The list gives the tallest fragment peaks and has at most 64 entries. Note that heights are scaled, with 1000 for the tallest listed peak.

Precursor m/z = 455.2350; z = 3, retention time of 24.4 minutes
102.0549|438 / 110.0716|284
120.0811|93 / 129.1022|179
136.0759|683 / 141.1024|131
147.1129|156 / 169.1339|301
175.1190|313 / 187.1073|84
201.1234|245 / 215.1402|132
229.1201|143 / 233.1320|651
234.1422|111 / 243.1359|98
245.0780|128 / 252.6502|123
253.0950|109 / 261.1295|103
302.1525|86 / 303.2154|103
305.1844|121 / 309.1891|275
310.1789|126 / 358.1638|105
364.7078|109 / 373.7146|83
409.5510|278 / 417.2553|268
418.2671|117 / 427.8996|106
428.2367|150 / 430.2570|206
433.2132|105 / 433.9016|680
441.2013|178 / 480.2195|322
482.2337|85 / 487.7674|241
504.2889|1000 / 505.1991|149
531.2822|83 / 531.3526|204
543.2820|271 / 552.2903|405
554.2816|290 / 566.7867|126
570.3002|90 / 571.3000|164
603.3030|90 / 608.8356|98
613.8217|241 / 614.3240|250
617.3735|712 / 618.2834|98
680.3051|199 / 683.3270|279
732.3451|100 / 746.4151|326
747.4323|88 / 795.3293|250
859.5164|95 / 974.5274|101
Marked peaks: 102.0549 is immonium E; 175.1190 is y1; 201.1234 is int LS; 215.1402 is int IE-28; 229.1201 is int DL; 233.1320 is a2; 243.1359 is int IE; 245.0780 is int ED; 252.6502 is y4^2+; 261.1295 is b2; 303.2154 is y2; 309.1891 is y5^2+; 358.1638 is int IED; 364.7078 is y6-18^2+; 373.7146 is y6^2+; 417.2553 is y3; 430.2570 is y7^2+; 433.9016 is precursor-64^3+; 441.2013 is b4-64; 487.7674 is y8^2+; 504.2889 is y4; 505.1991 is b4; 543.2820 is y9-18^2+; 552.2903 is y9^2+; 554.2816 is b5-64; 608.8356 is y10^2+; 617.3735 is y5; 618.2834 is b5; 683.3270 is b6-64; 746.4151 is y6; 859.5164 is y7; 974.5274 is y8
Best match: M(+15.99)IEDLELSNKR
P(correct): 99%
Mods: oxidation on M1 | Calculated mass: 1362.6813 Da | Error: +1.4 ppm | Matched intensity: 61% | Cleavages seen: 10 of 10 | Protein match: ATP-binding cassette sub-family A member 2 (ABCA2, Q9BZC7) | Location: 1106-1116 | Species: Homo sapiens | Order not shown by the fragments: none

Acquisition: Material from Homo sapiens was analysed. enzyme=trypsin. Precursors were fragmented using HCD.